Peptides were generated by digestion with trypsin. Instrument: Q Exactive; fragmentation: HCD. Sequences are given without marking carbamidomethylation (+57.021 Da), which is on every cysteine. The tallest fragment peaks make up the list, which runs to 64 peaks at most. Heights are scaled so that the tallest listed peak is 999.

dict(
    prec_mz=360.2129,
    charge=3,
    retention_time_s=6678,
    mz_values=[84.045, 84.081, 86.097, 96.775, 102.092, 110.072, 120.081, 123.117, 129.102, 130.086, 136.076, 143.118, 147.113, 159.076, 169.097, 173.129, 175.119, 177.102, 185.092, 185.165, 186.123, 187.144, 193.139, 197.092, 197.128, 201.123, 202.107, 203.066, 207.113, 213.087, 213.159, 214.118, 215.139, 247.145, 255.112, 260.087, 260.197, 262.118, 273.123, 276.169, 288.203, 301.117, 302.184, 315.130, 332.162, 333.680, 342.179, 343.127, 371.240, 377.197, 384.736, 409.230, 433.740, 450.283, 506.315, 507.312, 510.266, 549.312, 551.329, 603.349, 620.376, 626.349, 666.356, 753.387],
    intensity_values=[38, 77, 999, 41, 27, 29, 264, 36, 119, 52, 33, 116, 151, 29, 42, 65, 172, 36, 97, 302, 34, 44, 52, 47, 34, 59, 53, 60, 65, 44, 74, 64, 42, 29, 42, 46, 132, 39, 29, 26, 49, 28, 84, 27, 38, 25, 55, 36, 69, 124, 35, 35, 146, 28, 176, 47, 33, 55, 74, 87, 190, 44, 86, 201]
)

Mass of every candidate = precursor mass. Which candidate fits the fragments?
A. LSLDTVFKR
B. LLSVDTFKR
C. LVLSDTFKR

(C)
Matches among the b and y ions: 3 for A, 6 for B and 10 for C.

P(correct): 99%
Assignments:
| m/z | ion |
|---|---|
| 175.119 | y1+ |
| 450.283 | y3+ |
| 551.329 | y4+ |
| 276.169 | y4++ |
| 666.356 | y5+ |
| 333.680 | y5++ |
| 753.387 | y6+ |
| 377.197 | y6++ |
| 433.740 | y7++ |
| 213.159 | b2+ |
| 185.165 | a2+ |
| 173.129 | internal LS-CO |
| 201.123 | internal LS |
| 203.066 | internal SD |
| 84.081 | Imm-K-NH3 |
| 86.097 | Imm-L/I |
| 120.081 | Imm-F |